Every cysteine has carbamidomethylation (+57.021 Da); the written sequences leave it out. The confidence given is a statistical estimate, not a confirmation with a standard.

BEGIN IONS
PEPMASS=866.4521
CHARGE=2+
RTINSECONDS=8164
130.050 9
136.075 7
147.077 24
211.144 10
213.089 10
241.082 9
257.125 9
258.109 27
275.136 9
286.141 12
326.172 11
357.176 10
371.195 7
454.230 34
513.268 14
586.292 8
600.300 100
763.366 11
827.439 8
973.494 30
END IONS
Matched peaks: 130.05 = y(1)-NH3, 136.08 = immonium Y, 147.08 = y(1), 211.14 = internal-PL, 213.09 = internal-PD, 257.13 = y(2)-H2O, 258.11 = y(2)-NH3, 275.14 = y(2), 286.14 = b(3), 326.17 = internal-PDL, 357.18 = internal-DLQ, 371.20 = y(3)-NH3, 454.23 = internal-PDLQ, 586.29 = internal-PLYPD, 600.30 = y(5), 763.37 = y(6), 973.49 = y(8)
Best hit: VDALAAAFPLYPDLQQ
Confidence: fairly confident
Mass error: +1.0 ppm | Cleavages seen: 6 of 15 | Observed mass: 1730.890 Da | Order not shown by the fragments: V1-A3, L4-F8, P9-L10, P12-L14

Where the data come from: Material from Microbacterium sp. was analysed. Experimental condition: strain: Viu2A. Digest: trypsin. Instrument | Q Exactive HF.